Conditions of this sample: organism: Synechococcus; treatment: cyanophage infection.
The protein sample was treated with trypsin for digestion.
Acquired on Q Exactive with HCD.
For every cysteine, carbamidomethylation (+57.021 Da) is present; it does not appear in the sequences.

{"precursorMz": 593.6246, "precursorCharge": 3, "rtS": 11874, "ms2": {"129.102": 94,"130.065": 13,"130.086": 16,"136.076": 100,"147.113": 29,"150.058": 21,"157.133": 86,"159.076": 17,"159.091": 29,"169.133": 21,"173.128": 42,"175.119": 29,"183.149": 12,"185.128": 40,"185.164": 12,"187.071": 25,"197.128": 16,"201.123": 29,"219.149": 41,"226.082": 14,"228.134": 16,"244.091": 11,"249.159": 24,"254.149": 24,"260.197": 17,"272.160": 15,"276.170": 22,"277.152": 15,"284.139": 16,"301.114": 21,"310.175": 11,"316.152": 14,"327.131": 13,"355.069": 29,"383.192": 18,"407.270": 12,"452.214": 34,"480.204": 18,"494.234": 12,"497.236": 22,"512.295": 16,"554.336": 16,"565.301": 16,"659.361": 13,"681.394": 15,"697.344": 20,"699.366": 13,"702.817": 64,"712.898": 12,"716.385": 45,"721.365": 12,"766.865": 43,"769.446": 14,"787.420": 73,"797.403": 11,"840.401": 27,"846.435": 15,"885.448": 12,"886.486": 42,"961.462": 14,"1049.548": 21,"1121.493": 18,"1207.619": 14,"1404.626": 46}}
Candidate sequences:
#1 VFKPWCDEYFFLK, very high, 99%
PTMs: only the fixed ones | Chemical formula: C89H119N17O20S | Theoretical neutral mass: 1777.8538 Da | Share of listed intensity explained: 36% | Backbone bonds with an ion: 10 of 12 | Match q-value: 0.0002
Assignments:
  129.102 y1-H2O
  130.086 y1-NH3
  136.076 immonium Y
  147.113 y1
  159.091 immonium W
  219.149 a2
  228.134 b4-NH3²⁺
  260.197 y2
  407.270 y3
  554.336 y4
  702.817 y10²⁺
  766.865 y11²⁺
  840.401 y12²⁺
  846.435 y6
  961.462 y7
  1121.493 y8
  1404.626 y10
Looks chimeric with: ALSIDAGTYVAGFSHLR (3+), giving y1 175.119, b2 185.128, b3 272.160, y4 512.295, y5 659.361, y6 716.385, y7 787.420, y8 886.486, y9 1049.548, y11 1207.619